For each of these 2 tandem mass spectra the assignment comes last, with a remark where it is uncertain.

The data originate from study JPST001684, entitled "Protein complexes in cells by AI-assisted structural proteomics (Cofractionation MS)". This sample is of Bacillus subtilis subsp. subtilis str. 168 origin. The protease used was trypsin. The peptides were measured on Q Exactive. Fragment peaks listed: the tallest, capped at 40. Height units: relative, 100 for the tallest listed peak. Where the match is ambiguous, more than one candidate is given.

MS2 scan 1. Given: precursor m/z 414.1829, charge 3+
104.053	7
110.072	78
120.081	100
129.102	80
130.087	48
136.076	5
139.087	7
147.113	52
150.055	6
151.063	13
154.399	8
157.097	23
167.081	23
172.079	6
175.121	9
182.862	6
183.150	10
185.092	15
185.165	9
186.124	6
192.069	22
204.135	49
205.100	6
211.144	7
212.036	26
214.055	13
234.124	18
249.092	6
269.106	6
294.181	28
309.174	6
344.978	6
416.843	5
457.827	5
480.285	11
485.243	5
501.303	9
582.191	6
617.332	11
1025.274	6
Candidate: TM[Oxidation]EDMHSVFK
Chance of being right: 80%
Next best: TMEDM[Oxidation]HSVFK 15%
Too few site-determining ions to place the modification firmly.
Precursor neutral mass: 1239.527 Da
Interpreted peaks under the best match: [(104.05, "Imm-M"), (110.07, "Imm-H"), (120.08, "Imm-F"), (129.10, "y1-H2O"), (130.09, "y1-NH3"), (147.11, "y1"), (185.09, "b2-CH4SO"), (249.09, "b2"), (269.11, "internal-MH"), (294.18, "y2"), (309.17, "y5^2"), (480.29, "y4"), (617.33, "y5")]

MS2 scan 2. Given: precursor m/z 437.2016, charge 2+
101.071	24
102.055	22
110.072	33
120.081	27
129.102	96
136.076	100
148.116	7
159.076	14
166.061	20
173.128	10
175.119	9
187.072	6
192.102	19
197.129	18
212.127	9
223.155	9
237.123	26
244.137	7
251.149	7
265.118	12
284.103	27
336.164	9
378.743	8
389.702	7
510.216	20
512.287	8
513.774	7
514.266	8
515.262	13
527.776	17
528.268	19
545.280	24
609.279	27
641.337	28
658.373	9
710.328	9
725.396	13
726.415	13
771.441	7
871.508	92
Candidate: YTVMM[Oxidation]GR
Chance of being right: 60%
Next best: YTVM[Oxidation]MGR 40%
Too few site-determining ions to place the modification firmly.
Precursor neutral mass: 872.389 Da
Interpreted peaks under the best match: [(136.08, "Imm-Y"), (175.12, "y1"), (237.12, "a2"), (265.12, "b2"), (510.22, "y4"), (609.28, "y5"), (710.33, "y6")]